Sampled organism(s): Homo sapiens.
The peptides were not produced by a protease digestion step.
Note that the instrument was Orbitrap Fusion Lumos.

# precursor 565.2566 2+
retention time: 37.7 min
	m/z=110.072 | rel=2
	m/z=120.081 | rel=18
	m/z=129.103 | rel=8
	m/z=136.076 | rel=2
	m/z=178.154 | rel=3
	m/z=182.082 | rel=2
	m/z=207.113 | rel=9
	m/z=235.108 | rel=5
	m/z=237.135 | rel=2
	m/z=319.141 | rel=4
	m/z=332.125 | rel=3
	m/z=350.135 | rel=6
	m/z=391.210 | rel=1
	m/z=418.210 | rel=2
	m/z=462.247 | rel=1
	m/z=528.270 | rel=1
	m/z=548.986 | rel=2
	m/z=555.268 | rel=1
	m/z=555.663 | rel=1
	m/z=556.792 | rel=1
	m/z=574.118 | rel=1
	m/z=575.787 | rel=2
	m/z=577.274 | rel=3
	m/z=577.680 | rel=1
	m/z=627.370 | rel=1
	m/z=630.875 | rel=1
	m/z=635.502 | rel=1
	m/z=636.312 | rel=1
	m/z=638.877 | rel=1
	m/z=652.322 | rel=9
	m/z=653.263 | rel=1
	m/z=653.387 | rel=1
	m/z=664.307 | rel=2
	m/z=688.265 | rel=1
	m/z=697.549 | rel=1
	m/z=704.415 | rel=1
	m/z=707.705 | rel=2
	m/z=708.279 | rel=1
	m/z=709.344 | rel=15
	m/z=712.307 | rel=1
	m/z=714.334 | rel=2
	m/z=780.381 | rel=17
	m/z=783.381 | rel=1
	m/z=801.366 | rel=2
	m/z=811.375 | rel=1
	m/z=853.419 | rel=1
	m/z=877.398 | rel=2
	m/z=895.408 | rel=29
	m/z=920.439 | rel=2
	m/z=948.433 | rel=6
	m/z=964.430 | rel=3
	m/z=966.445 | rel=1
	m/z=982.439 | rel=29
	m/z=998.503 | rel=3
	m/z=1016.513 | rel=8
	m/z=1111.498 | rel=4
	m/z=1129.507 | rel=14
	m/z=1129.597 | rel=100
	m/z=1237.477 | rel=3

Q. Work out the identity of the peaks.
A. y1 +Y 182.082 | y2 +H 319.141 | y3 +V 418.210 | y4 +H 555.268 | y5 +P 652.322 | y6 +G 709.344 | y7 +A 780.381 | y8 +D 895.408 | y9 +S 982.439 | b2 +FS 235.108 | b3 +D 350.135 | b7 712.307 | b8 +V 811.375 | b9 +H 948.433 | y8-H2O 877.398 | y9-H2O 964.430 | b3-H2O 332.125 | a2 207.113 | a8 783.381 | a9 920.439 | prec 1129.507 | internal HV 237.135 | internal GPHV 391.210 | imm(H) 110.072 | imm(F) 120.081 | imm(Y) 136.076

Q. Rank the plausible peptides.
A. FSDAGPHVHY, probability 99%

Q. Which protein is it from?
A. Fibroblast growth factor 19 (FGF19, O95750), residues 27 to 36.